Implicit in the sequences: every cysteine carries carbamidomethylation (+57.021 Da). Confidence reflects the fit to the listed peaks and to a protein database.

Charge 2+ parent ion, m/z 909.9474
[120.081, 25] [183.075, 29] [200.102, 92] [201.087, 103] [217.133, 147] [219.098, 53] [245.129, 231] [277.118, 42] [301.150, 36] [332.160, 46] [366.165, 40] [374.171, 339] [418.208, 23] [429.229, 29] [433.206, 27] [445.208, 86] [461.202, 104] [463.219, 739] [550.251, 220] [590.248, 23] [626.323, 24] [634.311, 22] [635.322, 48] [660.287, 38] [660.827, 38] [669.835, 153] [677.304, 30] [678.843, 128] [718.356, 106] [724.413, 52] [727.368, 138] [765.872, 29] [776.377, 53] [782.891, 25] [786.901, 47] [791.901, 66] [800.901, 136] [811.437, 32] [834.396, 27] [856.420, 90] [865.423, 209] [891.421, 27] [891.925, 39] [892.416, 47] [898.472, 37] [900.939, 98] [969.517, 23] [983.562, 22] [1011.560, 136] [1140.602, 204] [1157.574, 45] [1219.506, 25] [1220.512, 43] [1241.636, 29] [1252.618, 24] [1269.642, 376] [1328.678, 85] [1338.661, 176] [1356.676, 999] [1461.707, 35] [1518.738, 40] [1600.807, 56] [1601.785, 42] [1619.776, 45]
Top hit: AQTGPLRSSLEESPFEA (very high)
Formula: C78H123N21O29
Backbone bonds with an ion: 13 of 16
Precursor neutral mass: 1817.880 Da
Residues whose order the peaks leave open: A1-Q2, P5-R7
Annotation: y2 at 219.098, y3 at 366.165, y4 at 463.219, y5 at 550.251, y13 at 1461.707, y14 at 1518.738, y15 at 1619.776, b2 at 200.102, b3 at 301.150, b7 at 724.413, b8 at 811.437, b9 at 898.472, b10 at 1011.560, b11 at 1140.602, b12 at 1269.642, b12^2+ at 635.322, b13 at 1356.676, b13^2+ at 678.843, b14^2+ at 727.368, b15 at 1600.807, b15^2+ at 800.901, b16^2+ at 865.423, y2-18 at 201.087, y4-18 at 445.208, y15-18 at 1601.785, b2-17 at 183.075, b12-17 at 1252.618, b12-18^2+ at 626.323, b13-18 at 1338.661, b13-18^2+ at 669.835, b14-18^2+ at 718.356, b15-18^2+ at 791.901, b16-18^2+ at 856.420, a10 at 983.562, a13 at 1328.678, prec-18^2+ at 900.939, int(PF-28) at 217.133, int(PF) at 245.129, int(FE) at 277.118, int(SPF) at 332.160, int(PFE) at 374.171, int(ESPF) at 461.202, imm. F at 120.081

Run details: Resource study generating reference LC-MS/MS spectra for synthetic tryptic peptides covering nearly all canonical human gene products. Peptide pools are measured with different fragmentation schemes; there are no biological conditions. Conditions of this sample: run type: standard. Ion dissociation was performed by HCD. Material: synthetic peptides.